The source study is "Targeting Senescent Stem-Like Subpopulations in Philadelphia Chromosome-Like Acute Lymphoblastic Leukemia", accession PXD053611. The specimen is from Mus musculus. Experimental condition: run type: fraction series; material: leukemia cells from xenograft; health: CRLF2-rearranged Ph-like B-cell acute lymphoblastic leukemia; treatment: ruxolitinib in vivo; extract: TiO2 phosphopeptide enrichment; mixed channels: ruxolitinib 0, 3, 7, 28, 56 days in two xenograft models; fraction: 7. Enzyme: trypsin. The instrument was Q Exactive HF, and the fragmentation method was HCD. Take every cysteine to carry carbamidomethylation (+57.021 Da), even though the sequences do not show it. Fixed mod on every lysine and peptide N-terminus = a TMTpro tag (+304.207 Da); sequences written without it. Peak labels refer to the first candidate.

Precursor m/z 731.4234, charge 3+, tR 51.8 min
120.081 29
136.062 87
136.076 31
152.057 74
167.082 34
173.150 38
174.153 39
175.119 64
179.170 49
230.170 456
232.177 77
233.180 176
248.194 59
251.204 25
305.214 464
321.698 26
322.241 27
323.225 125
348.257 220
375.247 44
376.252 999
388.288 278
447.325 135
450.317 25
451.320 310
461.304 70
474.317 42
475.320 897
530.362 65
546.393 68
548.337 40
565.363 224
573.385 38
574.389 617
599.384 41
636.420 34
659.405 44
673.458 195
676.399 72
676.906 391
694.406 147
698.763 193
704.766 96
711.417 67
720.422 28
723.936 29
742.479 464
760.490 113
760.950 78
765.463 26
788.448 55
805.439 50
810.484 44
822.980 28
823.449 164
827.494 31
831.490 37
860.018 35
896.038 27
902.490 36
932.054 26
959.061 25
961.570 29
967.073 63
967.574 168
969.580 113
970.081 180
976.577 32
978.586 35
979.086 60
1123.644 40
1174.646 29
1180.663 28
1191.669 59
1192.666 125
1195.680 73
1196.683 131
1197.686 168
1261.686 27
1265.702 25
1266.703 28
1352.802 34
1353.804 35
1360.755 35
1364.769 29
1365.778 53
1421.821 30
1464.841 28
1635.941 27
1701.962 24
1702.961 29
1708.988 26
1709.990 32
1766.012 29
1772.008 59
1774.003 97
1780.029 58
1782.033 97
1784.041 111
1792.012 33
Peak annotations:
- 451.320: y1
- 565.363: y2
- 694.406: y3
- 823.449: y4
- 1352.802: y6
- 676.906: y6(2+)
- 376.252: b1
- 475.320: b2
- 574.389: b3
- 673.458: b4
- 548.337: y2-NH3
- 676.399: y3-H2O
- 805.439: y4-H2O
- 1421.821: y7-H3PO4
- 711.417: y7-H3PO4(2+)
- 760.950: y8-H3PO4(2+)
- 810.484: y9-H3PO4(2+)
- 860.018: y10-H3PO4(2+)
- 742.479: b5-H3PO4
- 636.420: b7-H3PO4(2+)
- 765.463: b9-H3PO4(2+)
- 348.257: a1
- 447.325: a2
- 546.393: a3
- 698.763: parent-H3PO4(3+)
- 530.362: internal PK
- 659.405: internal PKE
- 788.448: internal PKEE
- 902.490: internal PKEEN
- 305.214: tag ion
- 1353.804: y6 M+1
Proposed peptides:
1) AVVVS(ph)PKEENK, 99%
Calculated mass: 2191.2435 Da
Precursor mass error: +2.2 ppm
Bond coverage: 9 of 10
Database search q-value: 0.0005
Observed mass: 2191.248 Da